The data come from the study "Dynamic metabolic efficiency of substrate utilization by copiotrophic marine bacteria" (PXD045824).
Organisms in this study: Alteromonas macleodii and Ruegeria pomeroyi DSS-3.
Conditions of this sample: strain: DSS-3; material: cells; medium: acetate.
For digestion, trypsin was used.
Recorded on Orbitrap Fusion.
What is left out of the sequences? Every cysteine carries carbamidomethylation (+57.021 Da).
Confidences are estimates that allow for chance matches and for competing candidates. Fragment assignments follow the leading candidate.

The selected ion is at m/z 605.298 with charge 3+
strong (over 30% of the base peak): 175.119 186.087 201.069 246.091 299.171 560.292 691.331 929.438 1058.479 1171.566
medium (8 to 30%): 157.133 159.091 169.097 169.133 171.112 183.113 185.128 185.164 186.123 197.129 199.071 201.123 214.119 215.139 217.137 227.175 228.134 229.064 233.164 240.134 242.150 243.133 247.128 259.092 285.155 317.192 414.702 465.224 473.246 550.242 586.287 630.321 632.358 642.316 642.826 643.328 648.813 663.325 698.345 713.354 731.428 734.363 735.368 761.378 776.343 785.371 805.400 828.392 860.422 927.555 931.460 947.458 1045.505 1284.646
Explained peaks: y1 = 175.119; y3 = 317.192; y5 = 560.292; y6 = 691.331; y7 = 828.392; y7^2 = 414.702; y8 = 929.438; y8^2 = 465.224; y9 = 1058.479; y10 = 1171.566; y10^2 = 586.287; y11 = 1284.646; y11^2 = 642.826; y13^2 = 735.368; b2 = 246.091; b6 = 643.328; y12-NH3^2 = 698.345; b2-NH3 = 229.064; GQ internal = 186.087; NV-CO internal = 186.123; NV internal = 214.119; LE-CO internal = 215.139; IL internal = 227.175; QI internal = 242.150; LE internal = 243.133; VGQ internal = 285.155; GQI internal = 299.171; immonium W = 159.091
Ranked matches:
- MNVGQILETHMGWAAR (confidence 99%)
Elemental formula: C78H124N24O22S2
Calculated monoisotopic mass: 1812.8763 Da
Matched intensity: 58%
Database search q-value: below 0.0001
Protein: DNA-directed RNA polymerase subunit beta (rpoB, Q5LMQ5)
Protein positions: 1139-1154
Neutral mass: 1812.872 Da
Order not fixed by the main ion series: M1-N2, G4-Q5, G12-W13
Apparently also in the isolation window: ESLEEALNAFAEAHGTK, charge 3, m/z 606.29; its peaks: y6 = 642.316; y7 = 713.354; y8 = 860.422; y9 = 931.460; y10 = 1045.505